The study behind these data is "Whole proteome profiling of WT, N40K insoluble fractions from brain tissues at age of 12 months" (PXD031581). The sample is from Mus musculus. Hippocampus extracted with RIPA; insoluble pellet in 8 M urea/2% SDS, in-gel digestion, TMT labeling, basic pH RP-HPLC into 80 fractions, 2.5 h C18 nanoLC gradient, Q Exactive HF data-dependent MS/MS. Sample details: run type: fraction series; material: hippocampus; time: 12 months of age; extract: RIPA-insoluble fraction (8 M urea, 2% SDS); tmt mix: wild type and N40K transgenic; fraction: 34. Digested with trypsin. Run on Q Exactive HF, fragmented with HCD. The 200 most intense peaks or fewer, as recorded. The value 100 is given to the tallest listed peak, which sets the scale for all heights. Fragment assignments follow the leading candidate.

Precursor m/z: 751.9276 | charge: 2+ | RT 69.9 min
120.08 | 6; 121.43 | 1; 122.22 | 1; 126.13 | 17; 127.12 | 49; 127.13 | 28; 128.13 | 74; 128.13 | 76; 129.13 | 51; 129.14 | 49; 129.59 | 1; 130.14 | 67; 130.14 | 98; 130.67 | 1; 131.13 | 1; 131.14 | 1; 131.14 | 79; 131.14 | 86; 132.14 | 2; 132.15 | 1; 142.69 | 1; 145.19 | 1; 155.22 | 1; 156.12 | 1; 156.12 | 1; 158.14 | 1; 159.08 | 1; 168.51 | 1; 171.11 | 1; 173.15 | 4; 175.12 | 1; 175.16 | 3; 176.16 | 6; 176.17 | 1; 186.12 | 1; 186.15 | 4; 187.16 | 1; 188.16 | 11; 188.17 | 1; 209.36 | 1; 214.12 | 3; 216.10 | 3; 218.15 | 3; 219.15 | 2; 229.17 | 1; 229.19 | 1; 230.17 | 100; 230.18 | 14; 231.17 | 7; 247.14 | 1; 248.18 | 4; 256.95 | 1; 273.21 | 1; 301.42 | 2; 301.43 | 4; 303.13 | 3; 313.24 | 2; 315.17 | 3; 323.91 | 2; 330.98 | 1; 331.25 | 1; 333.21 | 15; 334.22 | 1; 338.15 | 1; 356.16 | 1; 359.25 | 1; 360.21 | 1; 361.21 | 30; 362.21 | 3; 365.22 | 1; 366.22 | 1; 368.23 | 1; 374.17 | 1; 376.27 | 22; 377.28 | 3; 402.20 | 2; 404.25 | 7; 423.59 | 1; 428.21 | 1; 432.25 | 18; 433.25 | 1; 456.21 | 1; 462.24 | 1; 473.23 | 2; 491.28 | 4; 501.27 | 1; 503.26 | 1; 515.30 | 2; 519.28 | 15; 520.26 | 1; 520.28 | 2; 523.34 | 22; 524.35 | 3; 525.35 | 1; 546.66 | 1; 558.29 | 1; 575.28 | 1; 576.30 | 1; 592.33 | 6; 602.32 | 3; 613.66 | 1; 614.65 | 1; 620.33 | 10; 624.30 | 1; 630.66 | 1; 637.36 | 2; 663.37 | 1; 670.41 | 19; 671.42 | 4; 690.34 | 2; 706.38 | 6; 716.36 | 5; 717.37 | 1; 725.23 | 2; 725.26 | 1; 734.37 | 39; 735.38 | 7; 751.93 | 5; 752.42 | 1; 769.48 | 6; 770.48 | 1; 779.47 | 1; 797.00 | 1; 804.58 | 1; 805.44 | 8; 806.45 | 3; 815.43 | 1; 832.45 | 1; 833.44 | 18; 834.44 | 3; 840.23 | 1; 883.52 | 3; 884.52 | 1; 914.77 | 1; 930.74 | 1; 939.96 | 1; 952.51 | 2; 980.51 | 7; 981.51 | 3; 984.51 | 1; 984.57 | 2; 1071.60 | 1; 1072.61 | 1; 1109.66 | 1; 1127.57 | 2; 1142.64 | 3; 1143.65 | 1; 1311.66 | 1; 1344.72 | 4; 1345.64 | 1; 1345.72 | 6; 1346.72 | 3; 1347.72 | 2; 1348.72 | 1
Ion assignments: 120.08 Imm-F, 126.13 tag reporter, 127.12 tag reporter, 127.13 tag reporter, 128.13 tag reporter, 128.13 tag reporter, 129.13 tag reporter, 129.14 tag reporter, 130.14 tag reporter, 130.14 tag reporter, 131.14 tag reporter, 131.14 tag reporter, 131.14 tag reporter, 132.14 tag reporter 13C, 132.15 tag reporter 13C, 159.08 int(AS), 186.12 int(NV-CO), 214.12 int(NV), 216.10 int(TN), 219.15 int(VF-CO), 230.17 intact tag, 231.17 intact tag 13C, 247.14 int(VF), 303.13 int(STN), 315.17 int(TNV), 333.21 a1, 334.22 a1 13C, 359.25 y1-NH3, 361.21 b1, 362.21 b1 13C, 374.17 int(ASTN), 376.27 y1, 377.28 y1 13C, 402.20 int(STNV), 404.25 a2, 432.25 b2, 433.25 b2 13C, 462.24 int(TNVF), 491.28 a3, 501.27 b3-H2O, 519.28 b3, 520.28 b3 13C, 523.34 y2, 524.35 y2 13C, 525.35 y2 13C2, 592.33 a4, 602.32 b4-H2O, 620.33 b4, 670.41 y3, 671.42 y3 13C, 706.38 a5, 716.36 b5-H2O, 717.37 b5-H2O 13C, 734.37 b5, 735.38 b5 13C, 751.93 parent++, 752.42 parent++ 13C, 769.48 y4, 770.48 y4 13C, 805.44 a6, 806.45 a6 13C, 815.43 b6-H2O, 833.44 b6, 834.44 b6 13C, 883.52 y5, 884.52 y5 13C, 952.51 a7, 980.51 b7, 981.51 b7 13C, 984.57 y6, 1071.60 y7, 1072.61 y7 13C, 1127.57 b8, 1142.64 y8, 1143.65 y8 13C
First choice: [+229.1629]-MASTNVFFK[+229.1629] (0.99)
Modifications: a TMT 6/10/11-plex tag on the N-terminus and a TMT 6/10/11-plex tag on K9; Chemical formula: C64[13C]8H113N13[15N]2O17S; Intensity explained: 90%; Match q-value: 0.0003; Protein: CD109 antigen (Cd109, Q8R422); Species: Mus musculus; Order taken from the database: none